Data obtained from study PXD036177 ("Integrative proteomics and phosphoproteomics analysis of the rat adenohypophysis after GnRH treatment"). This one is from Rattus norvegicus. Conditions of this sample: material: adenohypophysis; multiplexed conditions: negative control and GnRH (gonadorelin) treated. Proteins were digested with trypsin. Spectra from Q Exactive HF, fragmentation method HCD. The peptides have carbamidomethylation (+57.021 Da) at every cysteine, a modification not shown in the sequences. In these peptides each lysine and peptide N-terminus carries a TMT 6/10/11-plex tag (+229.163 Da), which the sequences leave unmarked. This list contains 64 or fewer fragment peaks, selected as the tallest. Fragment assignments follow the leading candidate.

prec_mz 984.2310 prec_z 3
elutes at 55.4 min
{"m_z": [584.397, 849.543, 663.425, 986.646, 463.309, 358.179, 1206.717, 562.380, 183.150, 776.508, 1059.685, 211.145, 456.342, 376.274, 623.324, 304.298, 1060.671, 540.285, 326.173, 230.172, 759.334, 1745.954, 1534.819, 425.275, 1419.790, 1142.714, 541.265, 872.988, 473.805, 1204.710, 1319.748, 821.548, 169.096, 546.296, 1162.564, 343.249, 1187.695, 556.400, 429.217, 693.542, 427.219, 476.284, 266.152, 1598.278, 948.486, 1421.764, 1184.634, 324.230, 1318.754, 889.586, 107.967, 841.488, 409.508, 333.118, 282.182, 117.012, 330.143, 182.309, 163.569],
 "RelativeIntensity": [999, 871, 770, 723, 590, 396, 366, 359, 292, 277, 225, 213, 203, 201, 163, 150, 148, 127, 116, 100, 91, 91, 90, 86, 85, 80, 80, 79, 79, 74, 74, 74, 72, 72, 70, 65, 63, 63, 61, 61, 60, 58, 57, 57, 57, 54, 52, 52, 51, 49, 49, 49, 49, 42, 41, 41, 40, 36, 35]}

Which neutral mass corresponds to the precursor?
2949.671 Da. Working: subtract the proton mass 1.00728 from the m/z, then multiply by 3.

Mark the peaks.
376.274 (y1); 463.309 (y2); 562.380 (y3); 663.425 (y4); 776.508 (y5); 889.586 (y6); 986.646 (y7); 1204.710 (y8); 1318.754 (y9); 1419.790 (y10); 1534.819 (y11); 872.988 (y13++); 343.249 (b1); 456.342 (b2); 584.397 (b3); 849.543 (b6); 1059.685 (b8); 1206.717 (b9); 1187.695 (y8-NH3); 1142.714 (b9-CH4SO); 556.400 (a3); 821.548 (a6); 169.096 (int(PA)); 183.150 (int(PI-CO)); 211.145 (int(PI)); 266.152 (int(PPA)); 282.182 (int(API)); 324.230 (int(PLL)); 326.173 (int(PLD)); 333.118 (int(NW(+31.99))); 358.179 (int(PIM(+15.99))); 425.275 (int(PLLT)); 427.219 (int(PLDT)); 429.217 (int(APIM(+15.99))); 476.284 (int(PPAPI)); 541.265 (int(PLDTN)); 623.324 (int(PPAPIM(+15.99))); 759.334 (int(PLDTNW(+31.99))); 230.172 (intact tag); 1319.748 (y9 13C)

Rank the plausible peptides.
LLQPPAPIM(+15.99)PLDTNW(+31.99)PLLTVSK, 90%

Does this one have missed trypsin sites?
No.

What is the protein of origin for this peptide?
Coatomer subunit alpha (Copa, G3V6T1), residues 797 to 818.